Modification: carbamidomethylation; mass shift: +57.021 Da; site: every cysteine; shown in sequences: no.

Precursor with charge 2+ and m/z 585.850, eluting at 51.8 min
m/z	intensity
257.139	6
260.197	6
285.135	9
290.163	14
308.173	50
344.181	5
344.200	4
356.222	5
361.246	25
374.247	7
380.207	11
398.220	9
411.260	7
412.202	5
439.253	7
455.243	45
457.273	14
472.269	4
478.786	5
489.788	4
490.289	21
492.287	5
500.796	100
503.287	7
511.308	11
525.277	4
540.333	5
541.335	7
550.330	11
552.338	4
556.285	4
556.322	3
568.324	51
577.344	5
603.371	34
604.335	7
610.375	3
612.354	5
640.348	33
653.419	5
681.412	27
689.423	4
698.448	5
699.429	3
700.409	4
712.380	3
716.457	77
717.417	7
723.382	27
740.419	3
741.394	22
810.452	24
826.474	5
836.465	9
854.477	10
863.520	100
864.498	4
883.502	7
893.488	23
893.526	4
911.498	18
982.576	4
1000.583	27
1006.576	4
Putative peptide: AVHFLLETLK
Confidence in the match: 0.99
Elemental formula: C56H91N13O14
Calculated monoisotopic mass: 1169.6808 Da
Bond coverage: 8 of 9
Precursor neutral mass: 1169.685 Da
Order not fixed by the main ion series: L9-K10
Ions assigned: 500.796 -> y8^2+; 863.520 -> y7; 716.457 -> y6; 568.324 -> b5; 308.173 -> b3; 455.243 -> b4; 603.371 -> y5; 681.412 -> b6; 1000.583 -> y8; 361.246 -> y3; 810.452 -> b7; 893.488 -> b8-H2O; 490.289 -> y4; 911.498 -> b8; 290.163 -> b3-H2O; 550.330 -> y9^2+; 285.135 -> internal-HF; 398.220 -> internal-HFL; 503.287 -> internal-FLLE; 374.247 -> internal-FLL; 883.502 -> a8; 260.197 -> y2; 257.139 -> internal-HF-CO; 540.333 -> a5; 356.222 -> internal-LLE; 653.419 -> a6; 344.181 -> internal-LET; 492.287 -> y8-NH3^2+; 698.448 -> y6-H2O; 982.576 -> y8-H2O; 1006.576 -> b9-H2O; 699.429 -> y6-NH3

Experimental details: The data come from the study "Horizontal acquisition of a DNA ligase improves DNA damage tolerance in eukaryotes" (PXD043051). The biological material was derived from Adineta vaga. The sample: material: whole animal soluble protein extract. Proteins were cut into peptides with trypsin. The mass spectrometer was timsTOF Pro.